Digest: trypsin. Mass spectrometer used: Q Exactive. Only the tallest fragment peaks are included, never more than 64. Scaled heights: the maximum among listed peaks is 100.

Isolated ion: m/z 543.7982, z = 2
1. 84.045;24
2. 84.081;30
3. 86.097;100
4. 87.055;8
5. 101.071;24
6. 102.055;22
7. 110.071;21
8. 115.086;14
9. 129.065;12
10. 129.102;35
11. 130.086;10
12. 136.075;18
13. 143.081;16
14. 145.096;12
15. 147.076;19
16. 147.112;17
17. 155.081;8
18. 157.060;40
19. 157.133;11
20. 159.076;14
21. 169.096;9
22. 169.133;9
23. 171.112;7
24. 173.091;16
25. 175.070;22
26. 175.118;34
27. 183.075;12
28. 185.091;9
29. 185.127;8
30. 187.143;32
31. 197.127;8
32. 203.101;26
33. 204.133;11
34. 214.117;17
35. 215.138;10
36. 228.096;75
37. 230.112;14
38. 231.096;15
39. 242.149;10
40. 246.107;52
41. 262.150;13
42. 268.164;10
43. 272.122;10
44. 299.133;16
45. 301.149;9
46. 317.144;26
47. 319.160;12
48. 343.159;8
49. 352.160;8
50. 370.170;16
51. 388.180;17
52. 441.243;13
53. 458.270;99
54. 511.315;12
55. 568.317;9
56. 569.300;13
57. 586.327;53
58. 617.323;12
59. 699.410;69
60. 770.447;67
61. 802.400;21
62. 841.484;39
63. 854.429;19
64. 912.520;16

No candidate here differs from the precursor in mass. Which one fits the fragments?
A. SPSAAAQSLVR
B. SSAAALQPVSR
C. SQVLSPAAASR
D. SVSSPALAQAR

Answer: B (SSAAALQPVSR). How many b and y ions match? 4 for A, 12 for B, 2 for C and 1 for D.

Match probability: 99%
Ion assignments: {"86.097": "Imm-L/I", "458.270": "y4", "228.096": "b3-H2O", "699.410": "y6", "770.447": "y7", "586.327": "y5", "246.107": "b3", "157.060": "b2-H2O", "841.484": "y8", "175.118": "y1", "317.144": "b4", "101.071": "Imm-Q", "84.045": "Imm-Q-NH3", "175.070": "b2", "147.076": "a2", "388.180": "b5", "214.117": "int(AAA)", "143.081": "int(AA)", "370.170": "b5-H2O", "912.520": "y9", "299.133": "b4-H2O", "159.076": "int(SA)", "115.086": "int(AA-CO)", "230.112": "int(SAA)", "262.150": "y2", "441.243": "y4-NH3", "569.300": "y5-NH3", "157.133": "int(AL-CO)", "242.149": "int(LQ)", "169.133": "int(PV-CO)", "568.317": "y5-H2O", "301.149": "int(SAAA)", "197.127": "int(PV)", "185.127": "int(AL)"}